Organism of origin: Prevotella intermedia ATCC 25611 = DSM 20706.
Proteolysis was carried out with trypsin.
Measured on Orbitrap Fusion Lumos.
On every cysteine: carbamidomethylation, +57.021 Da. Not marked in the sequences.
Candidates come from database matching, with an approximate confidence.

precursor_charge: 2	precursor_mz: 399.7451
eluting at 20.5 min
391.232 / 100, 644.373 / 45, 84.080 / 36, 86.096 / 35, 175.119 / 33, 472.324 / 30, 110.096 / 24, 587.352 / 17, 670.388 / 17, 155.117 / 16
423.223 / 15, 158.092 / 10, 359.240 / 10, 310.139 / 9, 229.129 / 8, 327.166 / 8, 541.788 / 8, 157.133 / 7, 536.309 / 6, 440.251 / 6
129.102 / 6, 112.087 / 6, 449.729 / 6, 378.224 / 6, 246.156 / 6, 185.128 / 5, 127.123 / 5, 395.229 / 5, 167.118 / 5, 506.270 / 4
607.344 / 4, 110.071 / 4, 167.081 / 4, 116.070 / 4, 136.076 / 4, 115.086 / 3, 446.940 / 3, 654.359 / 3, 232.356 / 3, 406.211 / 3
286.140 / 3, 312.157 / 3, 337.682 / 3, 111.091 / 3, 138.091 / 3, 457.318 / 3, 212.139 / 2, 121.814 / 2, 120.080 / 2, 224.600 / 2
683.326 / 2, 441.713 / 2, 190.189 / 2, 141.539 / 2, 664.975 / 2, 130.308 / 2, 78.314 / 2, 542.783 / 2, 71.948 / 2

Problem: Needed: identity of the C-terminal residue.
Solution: Residue: arginine (R).

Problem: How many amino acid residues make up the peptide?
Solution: A total of 7 residues.

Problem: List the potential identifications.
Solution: [Delta:H(2)C(2)]-KGDIIAR
Probability: 0.90

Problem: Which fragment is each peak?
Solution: K-NH3 immonium = 84.080, L/I immonium = 86.096, R-NH3 immonium = 112.087, a(1) = 127.123, b(1) = 155.117, internal-IA-CO = 157.133, y(1)-NH3 = 158.092, y(1) = 175.119, internal-IA = 185.128, b(2) = 212.139, y(2)-NH3 = 229.129, y(2) = 246.156, internal-GDI = 286.140, b(3)-NH3 = 310.139, b(3) = 327.166, y(3) = 359.240, precursor-NH3++ = 391.232, b(4)-NH3 = 423.223, b(4) = 440.251, y(4) = 472.324, b(5)-NH3 = 536.309, y(5) = 587.352, b(6)-NH3 = 607.344, y(6) = 644.373

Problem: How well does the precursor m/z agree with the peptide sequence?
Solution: The mass error is -0.4 ppm, as the calculated m/z is 399.7452.

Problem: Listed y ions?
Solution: y1, y2, y3, y4, y5 and y6.

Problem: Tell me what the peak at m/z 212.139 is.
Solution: You are looking at b(2) at m/z 212.139, which corresponds to the first 2 residues (KG), charge 1+.

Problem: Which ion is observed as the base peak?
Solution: Ion precursor-NH3++ is the peak at m/z 391.232: the whole peptide after loss of ammonia.